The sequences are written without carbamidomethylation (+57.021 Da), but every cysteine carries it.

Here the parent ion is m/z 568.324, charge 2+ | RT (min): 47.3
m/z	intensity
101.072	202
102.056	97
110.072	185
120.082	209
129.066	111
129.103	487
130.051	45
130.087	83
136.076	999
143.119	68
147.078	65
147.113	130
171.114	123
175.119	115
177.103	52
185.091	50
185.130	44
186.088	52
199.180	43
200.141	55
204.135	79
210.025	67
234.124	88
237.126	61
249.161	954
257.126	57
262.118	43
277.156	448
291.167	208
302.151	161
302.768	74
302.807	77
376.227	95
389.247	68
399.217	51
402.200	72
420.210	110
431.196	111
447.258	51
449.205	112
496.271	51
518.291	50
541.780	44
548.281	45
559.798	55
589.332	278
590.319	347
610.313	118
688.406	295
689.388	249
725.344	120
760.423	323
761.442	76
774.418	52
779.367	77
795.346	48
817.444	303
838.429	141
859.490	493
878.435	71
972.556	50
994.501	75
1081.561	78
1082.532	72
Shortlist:
1) YIVAVGLESGK, secure
Explained intensity: 56%
Backbone bonds with an ion: 8 of 10
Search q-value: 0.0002
Protein: Elongator complex protein 2 (Elp2, Q496Z0)
Location: 736-746
Organism: Rattus norvegicus
Observed mass: 1134.633 Da
Order taken from the database: Y1-I2, G6-L7
Fragment annotation: 102.056 is immonium E, 129.103 is y1-H2O, 130.087 is y1-NH3, 136.076 is immonium Y, 143.119 is int. VA-CO, 147.113 is y1, 171.114 is int. VA, 204.135 is y2, 249.161 is a2, 277.156 is b2, 291.167 is y3, 376.227 is b3, 402.200 is y4-H2O, 420.210 is y4, 447.258 is b4, 590.319 is y6, 689.388 is y7, 760.423 is y8, 859.490 is y9

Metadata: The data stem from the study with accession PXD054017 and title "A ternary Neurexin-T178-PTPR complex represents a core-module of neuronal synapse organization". The study's record names Mus musculus and Rattus norvegicus. The proteins underwent trypsin digestion. Dissociation method: HCD.